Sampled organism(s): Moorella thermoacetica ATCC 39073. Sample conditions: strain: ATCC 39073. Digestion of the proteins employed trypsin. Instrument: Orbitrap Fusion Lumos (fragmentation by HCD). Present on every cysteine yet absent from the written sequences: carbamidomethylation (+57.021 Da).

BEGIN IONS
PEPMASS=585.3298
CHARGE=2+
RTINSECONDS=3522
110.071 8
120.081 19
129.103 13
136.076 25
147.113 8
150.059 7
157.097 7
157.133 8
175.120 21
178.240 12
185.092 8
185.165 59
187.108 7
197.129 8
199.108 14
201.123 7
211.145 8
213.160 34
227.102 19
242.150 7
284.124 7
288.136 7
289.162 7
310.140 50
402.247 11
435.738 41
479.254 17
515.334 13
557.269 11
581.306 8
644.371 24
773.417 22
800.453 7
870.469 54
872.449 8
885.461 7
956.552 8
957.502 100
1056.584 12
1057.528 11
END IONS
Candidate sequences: {"IVSPEEIINR": "99%"}
Modified residues: none
Error: -0.1 ppm
Share of listed intensity explained: 63%
Specificity: one end was not made by the enzyme
Marked peaks: 957.502 -> y(8), 185.165 -> a(2), 870.469 -> y(7), 435.738 -> y(7)²⁺, 213.160 -> b(2), 644.371 -> y(5), 773.417 -> y(6), 175.120 -> y(1), 227.102 -> internal-PE, 479.254 -> y(8)²⁺, 199.108 -> internal-PE-CO, 515.334 -> y(4), 402.247 -> y(3), 185.092 -> internal-SP, 157.097 -> internal-SP-CO, 289.162 -> y(2), 187.108 -> internal-VS